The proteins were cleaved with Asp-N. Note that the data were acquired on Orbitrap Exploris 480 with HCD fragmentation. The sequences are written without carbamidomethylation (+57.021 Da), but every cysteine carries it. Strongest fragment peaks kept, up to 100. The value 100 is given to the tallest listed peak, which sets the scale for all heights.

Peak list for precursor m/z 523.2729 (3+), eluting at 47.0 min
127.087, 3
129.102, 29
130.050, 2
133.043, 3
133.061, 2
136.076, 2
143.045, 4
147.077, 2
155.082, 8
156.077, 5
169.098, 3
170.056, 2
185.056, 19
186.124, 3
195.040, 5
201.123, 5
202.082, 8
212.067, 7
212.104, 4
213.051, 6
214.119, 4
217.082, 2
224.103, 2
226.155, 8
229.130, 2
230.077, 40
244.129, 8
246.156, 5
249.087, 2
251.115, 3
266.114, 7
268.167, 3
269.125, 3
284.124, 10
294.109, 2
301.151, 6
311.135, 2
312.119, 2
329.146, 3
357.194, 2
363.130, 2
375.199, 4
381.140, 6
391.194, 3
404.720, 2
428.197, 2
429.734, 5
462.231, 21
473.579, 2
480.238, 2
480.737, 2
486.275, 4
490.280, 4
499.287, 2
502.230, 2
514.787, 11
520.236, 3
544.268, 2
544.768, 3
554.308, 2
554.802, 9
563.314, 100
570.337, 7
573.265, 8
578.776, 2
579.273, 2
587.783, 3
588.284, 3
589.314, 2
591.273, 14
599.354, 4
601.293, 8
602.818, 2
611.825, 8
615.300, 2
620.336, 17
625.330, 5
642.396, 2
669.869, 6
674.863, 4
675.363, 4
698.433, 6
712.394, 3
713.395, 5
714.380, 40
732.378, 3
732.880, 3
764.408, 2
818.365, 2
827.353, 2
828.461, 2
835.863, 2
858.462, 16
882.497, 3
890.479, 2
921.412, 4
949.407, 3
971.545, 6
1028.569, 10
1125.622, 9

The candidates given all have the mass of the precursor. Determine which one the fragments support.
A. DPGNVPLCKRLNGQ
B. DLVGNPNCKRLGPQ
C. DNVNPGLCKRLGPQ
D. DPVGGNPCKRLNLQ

C, peptide DNVNPGLCKRLGPQ. b and y ion matches: 1 for A, 7 for B, 17 for C and 3 for D.

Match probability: 99%
Labelled peaks: 147.077 -> y1, 244.129 -> y2, 301.151 -> y3, 570.337 -> y5, 698.433 -> y6, 858.462 -> y7, 429.734 -> y7++, 971.545 -> y8, 486.275 -> y8++, 1028.569 -> y9, 514.787 -> y9++, 1125.622 -> y10, 563.314 -> y10++, 620.336 -> y11++, 669.869 -> y12++, 230.077 -> b2, 329.146 -> b3, 130.050 -> y1-NH3, 284.124 -> y3-NH3, 554.802 -> y10-NH3++, 611.825 -> y11-NH3++, 212.067 -> b2-H2O, 213.051 -> b2-NH3, 311.135 -> b3-H2O, 312.119 -> b3-NH3, 625.330 -> b11-H2O++, 202.082 -> a2, 127.087 -> internal-PG-CO, 155.082 -> internal-PG, 186.124 -> internal-NV-CO, 212.104 -> internal-NP, 214.119 -> internal-NV, 268.167 -> internal-PGL, 269.125 -> internal-NPG, 428.197 -> internal-PGLC, 712.394 -> internal-PGLCKR, 133.043 -> immonium C(cam)